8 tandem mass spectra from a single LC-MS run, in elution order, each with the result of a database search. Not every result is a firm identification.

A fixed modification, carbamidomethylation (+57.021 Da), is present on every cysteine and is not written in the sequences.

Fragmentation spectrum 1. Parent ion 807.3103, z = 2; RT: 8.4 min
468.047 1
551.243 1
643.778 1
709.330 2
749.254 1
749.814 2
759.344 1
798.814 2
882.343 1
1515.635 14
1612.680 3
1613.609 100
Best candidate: RKS[Phospho]LS[Phospho]DSESDDSK - very low, 10%; else RKS[Phospho]LSDSESDDS[Phospho]K - very low, 10%; else RKSLS[Phospho]DSESDDS[Phospho]K - very low, 10%; else RKSLSDS[Phospho]ESDDS[Phospho]K - very low, 5%
Marked peaks for the leading candidate:
* 882.343 = y8+
* 1613.609 = parent+

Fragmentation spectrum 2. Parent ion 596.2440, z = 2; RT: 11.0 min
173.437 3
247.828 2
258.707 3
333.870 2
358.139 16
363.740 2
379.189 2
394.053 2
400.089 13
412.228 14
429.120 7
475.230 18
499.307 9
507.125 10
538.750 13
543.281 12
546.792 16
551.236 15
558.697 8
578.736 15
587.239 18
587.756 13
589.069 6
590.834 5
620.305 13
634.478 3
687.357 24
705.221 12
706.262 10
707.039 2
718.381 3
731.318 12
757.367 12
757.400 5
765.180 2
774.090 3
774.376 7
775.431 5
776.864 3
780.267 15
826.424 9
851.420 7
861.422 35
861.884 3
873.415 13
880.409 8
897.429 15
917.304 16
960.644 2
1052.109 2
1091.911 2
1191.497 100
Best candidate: Y[Phospho]SSSFAGHQK - fairly high, 95%; else YS[Phospho]SSFAGHQK - very low, 5%
Calculated mass: 1190.4758 Da | Precursor mass error: -1.9 ppm | Bonds covered: 5 of 9 | Order not fixed by the main ion series: Y1-S2, F5-G7, Q9-K10
Marked peaks for the leading candidate:
* 379.189 = y7-NH3++
* 400.089 = b3-H2O+
* 412.228 = y3+
* 587.239 = parent-H2O++
* 687.357 = y6+
* 705.221 = b6-H2O+
* 757.367 = y7-NH3+
* 774.376 = y7+
* 780.267 = b7+
* 861.422 = y8+
* 917.304 = b8+

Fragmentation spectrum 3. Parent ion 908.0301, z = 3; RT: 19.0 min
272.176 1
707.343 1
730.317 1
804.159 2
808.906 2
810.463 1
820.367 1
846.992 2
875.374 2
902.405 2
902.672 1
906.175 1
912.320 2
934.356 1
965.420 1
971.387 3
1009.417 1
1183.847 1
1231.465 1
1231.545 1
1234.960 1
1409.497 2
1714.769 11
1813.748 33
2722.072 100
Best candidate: AIAHY[Phospho]EQSADY[Phospho]YKGEESNSSANK - very low, 25%; else AIAHY[Phospho]EQSADYY[Phospho]KGEESNSSANK - very low, 10%; else AIAHYEQS[Phospho]ADYY[Phospho]KGEESNSSANK - very low, 10%; else AIAHYEQSADY[Phospho]Y[Phospho]KGEESNSSANK - very low, 10%
Marked peaks for the leading candidate:
* 707.343 = y7+
* 875.374 = parent-H3PO4+++
* 965.420 = y9+
* 1231.465 = b21++
* 1409.497 = b11+
* 2722.072 = parent+

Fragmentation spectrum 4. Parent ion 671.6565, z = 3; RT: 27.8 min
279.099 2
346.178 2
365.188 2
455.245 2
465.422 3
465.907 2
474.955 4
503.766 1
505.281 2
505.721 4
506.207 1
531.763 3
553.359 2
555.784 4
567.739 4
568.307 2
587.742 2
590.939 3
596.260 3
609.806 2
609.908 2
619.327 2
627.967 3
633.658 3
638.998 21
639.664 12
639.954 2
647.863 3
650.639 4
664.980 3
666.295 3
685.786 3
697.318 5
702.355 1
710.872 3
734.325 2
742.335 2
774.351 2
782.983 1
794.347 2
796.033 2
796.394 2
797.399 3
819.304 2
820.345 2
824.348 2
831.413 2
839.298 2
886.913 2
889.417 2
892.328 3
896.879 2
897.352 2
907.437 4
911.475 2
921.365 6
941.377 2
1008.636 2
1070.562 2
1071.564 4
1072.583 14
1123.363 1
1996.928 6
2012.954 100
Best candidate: ARPQDEVLVIDS[Phospho]PHNSR - low, 60%; else ARPQDEVLVIDSPHNS[Phospho]R - very low, 30%
Marked peaks for the leading candidate:
* 455.245 = b8++
* 503.766 = y9-H3PO4++
* 638.998 = parent-H3PO4+++
* 697.318 = b6+
* 742.335 = b13-NH3++
* 794.347 = y7-H3PO4+
* 796.394 = b7+
* 892.328 = y7+
* 907.437 = y8-H3PO4+
* 2012.954 = parent+

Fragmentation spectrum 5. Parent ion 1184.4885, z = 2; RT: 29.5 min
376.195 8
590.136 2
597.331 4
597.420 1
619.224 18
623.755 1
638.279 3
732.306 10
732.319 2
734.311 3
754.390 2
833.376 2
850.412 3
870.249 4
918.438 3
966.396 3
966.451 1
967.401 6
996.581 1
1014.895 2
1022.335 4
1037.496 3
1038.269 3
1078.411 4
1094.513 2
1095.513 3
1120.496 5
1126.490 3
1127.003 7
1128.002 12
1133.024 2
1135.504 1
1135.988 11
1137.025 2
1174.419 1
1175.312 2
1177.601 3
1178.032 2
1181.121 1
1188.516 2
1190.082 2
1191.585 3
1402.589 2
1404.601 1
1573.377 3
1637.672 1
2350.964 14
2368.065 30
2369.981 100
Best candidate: VLQAQGSS[Phospho]DPEEESVLY[Phospho]SNR - low, 60%; else VLQAQGS[Phospho]SDPEEESVLY[Phospho]SNR - very low, 25%
Marked peaks for the leading candidate:
* 376.195 = y3+
* 597.331 = b6+
* 619.224 = y4+
* 732.306 = y5+
* 966.396 = b9+
* 1078.411 = y18++
* 1094.513 = b11-H3PO4+
* 1135.504 = parent-H3PO4++
* 1402.589 = y11+

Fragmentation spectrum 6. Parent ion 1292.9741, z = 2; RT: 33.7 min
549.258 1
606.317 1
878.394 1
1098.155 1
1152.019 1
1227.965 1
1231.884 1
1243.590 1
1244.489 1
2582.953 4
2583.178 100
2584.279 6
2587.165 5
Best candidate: TVIEYY[Phospho]SASNGEPDEDAY[Phospho]DMR - very low, 30%; else TVIEYY[Phospho]SAS[Phospho]NGEPDEDAYDMR - very low, 5%; else TVIEYYSAS[Phospho]NGEPDEDAY[Phospho]DMR - very low, 5%; else TVIEYY[Phospho]S[Phospho]ASNGEPDEDAYDMR - very low, 5%
Marked peaks for the leading candidate:
* 606.317 = b5+

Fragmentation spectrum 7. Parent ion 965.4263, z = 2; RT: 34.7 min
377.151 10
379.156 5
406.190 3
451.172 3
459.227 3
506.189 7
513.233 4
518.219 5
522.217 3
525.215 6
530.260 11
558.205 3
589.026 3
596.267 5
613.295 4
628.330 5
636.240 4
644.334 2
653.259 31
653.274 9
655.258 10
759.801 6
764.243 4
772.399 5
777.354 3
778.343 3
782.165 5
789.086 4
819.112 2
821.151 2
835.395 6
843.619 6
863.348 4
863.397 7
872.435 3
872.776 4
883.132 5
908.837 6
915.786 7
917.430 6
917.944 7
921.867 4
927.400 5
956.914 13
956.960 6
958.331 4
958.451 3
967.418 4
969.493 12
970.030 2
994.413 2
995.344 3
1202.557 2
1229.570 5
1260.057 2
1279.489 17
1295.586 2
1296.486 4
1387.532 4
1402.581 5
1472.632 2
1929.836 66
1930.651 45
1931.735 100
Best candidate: SNSGLATYS[Phospho]PPMGPVSER - medium, 75%; else SNSGLAT[Phospho]YSPPMGPVSER - very low, 15%
Marked peaks for the leading candidate:
* 459.227 = b5+
* 513.233 = b6-NH3+
* 530.260 = b6+
* 613.295 = b7-H2O+
* 644.334 = y6+
* 772.399 = y15-H3PO4++
* 777.354 = b8-NH3+
* 863.397 = b9-H3PO4+
* 872.435 = y8+
* 956.914 = parent-NH3++
* 969.493 = y9+

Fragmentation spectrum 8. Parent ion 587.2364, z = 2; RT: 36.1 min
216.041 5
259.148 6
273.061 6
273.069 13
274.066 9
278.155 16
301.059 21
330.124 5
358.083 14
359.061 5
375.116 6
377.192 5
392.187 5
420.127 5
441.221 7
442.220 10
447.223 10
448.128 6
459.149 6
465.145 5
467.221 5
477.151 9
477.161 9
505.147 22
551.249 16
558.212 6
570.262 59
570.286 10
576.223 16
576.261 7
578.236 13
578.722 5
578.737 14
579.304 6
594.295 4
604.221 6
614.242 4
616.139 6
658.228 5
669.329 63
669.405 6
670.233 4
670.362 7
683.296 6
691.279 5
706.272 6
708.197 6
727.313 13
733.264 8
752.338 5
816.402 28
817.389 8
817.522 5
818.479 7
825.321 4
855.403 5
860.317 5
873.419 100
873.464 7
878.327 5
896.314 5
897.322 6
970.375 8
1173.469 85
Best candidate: GY[Phospho]GFVEYMK - high, 99%
Calculated mass: 1172.4613 Da | Precursor mass error: -2.6 ppm | Bonds covered: 6 of 8 | Order not fixed by the main ion series: G1-Y2, M8-K9
Marked peaks:
* 216.041 = immonium Y(ph)
* 273.061 = a2+
* 278.155 = y2+
* 301.059 = b2+
* 358.083 = b3+
* 441.221 = y3+
* 448.128 = internal Y[Phospho]GF
* 505.147 = b4+
* 570.262 = y4+
* 576.223 = a5+
* 578.236 = parent-H2O++
* 578.722 = parent-NH3++
* 578.737 = parent-H2O++ iso1
* 604.221 = b5+
* 669.329 = y5+
* 733.264 = b6+
* 816.402 = y6+
* 855.403 = y7-H2O+
* 873.419 = y7+
* 878.327 = b7-H2O+
* 896.314 = b7+
* 1173.469 = parent+

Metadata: The biological material was derived from Homo sapiens. The sample: strain: HEK293T; material: cell lysate; extract: TiO2 phosphopeptide enrichment. Proteins were proteolysed with trypsin.